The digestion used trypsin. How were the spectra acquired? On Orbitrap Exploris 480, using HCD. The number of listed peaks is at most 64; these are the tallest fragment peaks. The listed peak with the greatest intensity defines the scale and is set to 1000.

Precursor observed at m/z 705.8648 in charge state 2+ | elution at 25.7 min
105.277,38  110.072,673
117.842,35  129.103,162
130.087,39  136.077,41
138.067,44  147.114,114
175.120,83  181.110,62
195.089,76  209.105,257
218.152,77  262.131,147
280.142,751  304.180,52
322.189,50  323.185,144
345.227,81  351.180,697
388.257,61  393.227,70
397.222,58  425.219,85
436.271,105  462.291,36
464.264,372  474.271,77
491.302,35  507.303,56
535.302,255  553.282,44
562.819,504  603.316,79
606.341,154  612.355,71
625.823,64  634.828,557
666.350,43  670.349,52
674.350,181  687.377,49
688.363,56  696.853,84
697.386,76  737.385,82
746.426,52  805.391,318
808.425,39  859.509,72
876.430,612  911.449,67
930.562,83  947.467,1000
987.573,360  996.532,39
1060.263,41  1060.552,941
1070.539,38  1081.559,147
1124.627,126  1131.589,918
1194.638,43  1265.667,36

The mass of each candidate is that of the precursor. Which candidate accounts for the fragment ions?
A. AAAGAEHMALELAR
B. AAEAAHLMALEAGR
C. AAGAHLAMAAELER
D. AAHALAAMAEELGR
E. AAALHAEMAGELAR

D fits best.

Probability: 0.99
Annotation: 175.12 y1+; 345.23 y3+; 474.27 y4+; 603.32 y5+; 674.35 y6+; 805.39 y7+; 876.43 y8+; 947.47 y9+; 1060.55 y10+; 1131.59 y11+; 634.83 y12++; 670.35 y13++; 280.14 b3+; 351.18 b4+; 464.26 b5+; 535.30 b6+; 606.34 b7+; 737.39 b8+; 808.43 b9+; 625.82 y12-H2O++; 262.13 b3-H2O+; 323.19 a4+; 436.27 a5+; 507.30 a6+; 181.11 internal AH-CO; 209.11 internal AH; 322.19 internal HAL; 393.23 internal AHAL; 110.07 immonium H
Probable co-eluting peptide: TSVHGAINMLGLAK, 2+, precursor 706.40. Ions: 147.11 y1+; 218.15 y2+; 388.26 y4+; 425.22 b4+; 746.43 y7+; 859.51 y8+; 911.45 b9+; 987.57 y10+; 1081.56 b11+; 1124.63 y11+; 1194.64 b12+; 1265.67 b13+